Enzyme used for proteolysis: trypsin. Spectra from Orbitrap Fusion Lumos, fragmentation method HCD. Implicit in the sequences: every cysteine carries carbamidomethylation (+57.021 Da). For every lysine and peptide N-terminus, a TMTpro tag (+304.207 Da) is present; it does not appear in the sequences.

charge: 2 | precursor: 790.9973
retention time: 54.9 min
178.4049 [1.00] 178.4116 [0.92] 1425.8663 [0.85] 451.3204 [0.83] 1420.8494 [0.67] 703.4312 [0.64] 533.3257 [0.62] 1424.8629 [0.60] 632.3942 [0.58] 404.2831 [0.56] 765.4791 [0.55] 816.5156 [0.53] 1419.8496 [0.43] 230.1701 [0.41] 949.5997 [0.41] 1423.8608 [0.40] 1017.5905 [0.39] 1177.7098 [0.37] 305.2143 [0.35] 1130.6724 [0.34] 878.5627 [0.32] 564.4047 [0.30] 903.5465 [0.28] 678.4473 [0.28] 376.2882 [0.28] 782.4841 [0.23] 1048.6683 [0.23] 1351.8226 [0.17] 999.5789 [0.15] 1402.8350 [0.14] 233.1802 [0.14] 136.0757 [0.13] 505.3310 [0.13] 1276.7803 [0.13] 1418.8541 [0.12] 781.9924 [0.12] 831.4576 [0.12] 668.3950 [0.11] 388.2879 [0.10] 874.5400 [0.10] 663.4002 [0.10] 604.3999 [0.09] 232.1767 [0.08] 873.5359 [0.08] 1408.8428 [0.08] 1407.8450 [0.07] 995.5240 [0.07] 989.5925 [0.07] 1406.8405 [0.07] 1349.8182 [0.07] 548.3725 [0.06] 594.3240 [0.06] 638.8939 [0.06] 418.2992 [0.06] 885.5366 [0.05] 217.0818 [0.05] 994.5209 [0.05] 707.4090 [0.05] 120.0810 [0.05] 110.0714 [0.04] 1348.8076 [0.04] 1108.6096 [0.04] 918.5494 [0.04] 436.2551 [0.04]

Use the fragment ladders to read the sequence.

A precursor at m/z 790.9973 with charge 2+ means a neutral mass of 1579.980 Da.

y series, read from the C-terminus, beginning at water plus a proton (19.018):
y1 451.3204: +432.3026 = K(+304.21)
y2 564.4047: +113.0843 = L/I
y3 678.4473: +114.0426 = N
y4 765.4791: +87.0318 = S
y5 878.5627: +113.0836 = L/I
y6 949.5997: +71.0370 = A
y7 1048.6683: +99.0686 = V
y8 1177.7098: +129.0415 = E
From the last y ion to the whole peptide (MH+): 403.28 = V with the terminal +304.21

Starting from a proton (1.007), the b series reads from the N-terminus:
b1 404.2831: +403.2758 = V with the terminal +304.21
b2 533.3257: +129.0426 = E
b3 632.3942: +99.0685 = V
b4 703.4312: +71.0370 = A
b5 816.5156: +113.0844 = L/I
b6 903.5465: +87.0309 = S
b7 1017.5905: +114.0440 = N
b8 1130.6724: +113.0819 = L/I
(MH+ - H2O) less the final b ion: 432.30 = K(+304.21)

The assignment is VEVALSNIK, and calculation gives its mass as 1579.979 Da. The steps do not tell L from I, so the letters chosen there are not shown by the ladders.

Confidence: 99%
Interpreted peaks: 451.32 (y1); 564.40 (y2); 678.45 (y3); 765.48 (y4); 878.56 (y5); 949.60 (y6); 1048.67 (y7); 1177.71 (y8); 404.28 (b1); 533.33 (b2); 632.39 (b3); 703.43 (b4); 816.52 (b5); 903.55 (b6); 1017.59 (b7); 1130.67 (b8); 885.54 (b6-H2O); 999.58 (b7-H2O); 376.29 (a1); 505.33 (a2); 604.40 (a3); 989.59 (a7); 781.99 (precursor-H2O^2); 782.48 (precursor-NH3^2); 305.21 (whole tag)